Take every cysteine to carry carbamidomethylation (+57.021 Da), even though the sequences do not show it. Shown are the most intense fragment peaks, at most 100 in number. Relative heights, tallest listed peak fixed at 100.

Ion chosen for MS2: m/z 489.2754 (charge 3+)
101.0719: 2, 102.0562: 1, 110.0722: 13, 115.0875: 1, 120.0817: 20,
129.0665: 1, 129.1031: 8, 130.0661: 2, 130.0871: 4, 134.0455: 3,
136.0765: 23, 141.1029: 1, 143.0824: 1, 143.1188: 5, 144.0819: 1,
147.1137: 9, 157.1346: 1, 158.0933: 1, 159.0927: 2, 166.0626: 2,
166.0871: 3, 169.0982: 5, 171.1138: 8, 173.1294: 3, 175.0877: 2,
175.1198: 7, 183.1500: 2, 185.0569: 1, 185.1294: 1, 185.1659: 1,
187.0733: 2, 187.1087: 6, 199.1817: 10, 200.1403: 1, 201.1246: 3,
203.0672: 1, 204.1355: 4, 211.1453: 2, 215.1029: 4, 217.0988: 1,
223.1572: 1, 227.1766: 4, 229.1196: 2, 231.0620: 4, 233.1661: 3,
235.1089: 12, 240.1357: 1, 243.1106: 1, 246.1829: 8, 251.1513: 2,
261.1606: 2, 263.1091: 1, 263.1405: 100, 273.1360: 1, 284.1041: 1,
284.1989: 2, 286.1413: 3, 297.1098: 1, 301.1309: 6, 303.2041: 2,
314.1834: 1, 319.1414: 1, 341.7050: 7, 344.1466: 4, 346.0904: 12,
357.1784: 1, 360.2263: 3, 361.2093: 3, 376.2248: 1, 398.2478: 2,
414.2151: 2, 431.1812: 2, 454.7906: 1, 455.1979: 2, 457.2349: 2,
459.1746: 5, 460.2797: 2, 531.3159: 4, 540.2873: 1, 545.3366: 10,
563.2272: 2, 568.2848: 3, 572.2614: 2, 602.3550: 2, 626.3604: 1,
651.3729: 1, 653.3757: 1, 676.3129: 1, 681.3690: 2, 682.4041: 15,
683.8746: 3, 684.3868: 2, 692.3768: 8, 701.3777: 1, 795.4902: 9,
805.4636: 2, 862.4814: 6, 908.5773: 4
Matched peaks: y1 +R = 175.1198 | y6 = 682.4041 | y6++ = 341.7050 | y7 +L = 795.4902 | y7++ = 398.2478 | y8 +L = 908.5773 | y8++ = 454.7906 | y11++ +DDL = 626.3604 | y12++ +D = 683.8746 | b2 +VD = 215.1029 | y1-NH3 = 158.0933 | a2 = 187.1087 | imm. H = 110.0722
Potential peptides:
1) VDDDLLLHGSLIR [0.99]
Modified residues: none
Precursor error: +7.3 ppm
Share of listed intensity explained: 16%
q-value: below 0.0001
Organism: Candida albicans
Measured neutral mass: 1464.804 Da

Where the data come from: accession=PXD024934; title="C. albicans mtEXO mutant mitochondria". The sample derives from Candida albicans. Sample details: material: isolated mitochondria; extract: FASP trypsin digest. Proteolysis: trypsin. Tandem mass spectra were obtained on LTQ Orbitrap Elite by means of HCD fragmentation.